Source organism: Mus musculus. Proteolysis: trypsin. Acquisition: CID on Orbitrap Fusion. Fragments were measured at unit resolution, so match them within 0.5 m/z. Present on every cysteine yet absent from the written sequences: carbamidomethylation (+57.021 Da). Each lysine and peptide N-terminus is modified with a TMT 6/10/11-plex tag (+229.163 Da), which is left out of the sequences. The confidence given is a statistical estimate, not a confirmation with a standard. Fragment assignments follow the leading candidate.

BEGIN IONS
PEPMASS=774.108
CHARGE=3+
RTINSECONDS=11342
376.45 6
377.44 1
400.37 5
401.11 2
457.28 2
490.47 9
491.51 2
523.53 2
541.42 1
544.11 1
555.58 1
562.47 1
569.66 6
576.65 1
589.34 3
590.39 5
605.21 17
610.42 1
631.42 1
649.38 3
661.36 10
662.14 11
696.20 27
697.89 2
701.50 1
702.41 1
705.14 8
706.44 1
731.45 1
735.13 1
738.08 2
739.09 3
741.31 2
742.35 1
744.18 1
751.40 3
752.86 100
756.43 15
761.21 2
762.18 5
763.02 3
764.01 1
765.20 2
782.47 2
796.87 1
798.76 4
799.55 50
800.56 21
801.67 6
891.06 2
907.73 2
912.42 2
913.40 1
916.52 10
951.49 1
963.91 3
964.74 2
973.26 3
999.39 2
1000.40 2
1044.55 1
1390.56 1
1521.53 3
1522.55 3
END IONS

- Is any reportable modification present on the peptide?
  No, there is none to report.

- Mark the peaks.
  376.45  y1 +K
589.34  y3 +VN
799.55  y5 +PL
400.37  y5^2+
569.66  b8^2+
661.36  b10^2+ +AL
973.26  b16^2+
696.20  b11-H2O^2+
752.86  b12-H2O^2+
490.47  y2 or b2
605.21  b9^2+ or b3
705.14  b11^2+ or y11-H2O^2+
377.44  y1 isotope
800.56  y5 isotope

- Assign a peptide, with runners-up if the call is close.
  YPDFAAGWALSIPLVNK
Confidence in the match: 99%

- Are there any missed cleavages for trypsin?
  No, none.

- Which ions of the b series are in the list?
  b8, b10 and b16.

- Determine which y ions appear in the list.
  y1, y3 and y5.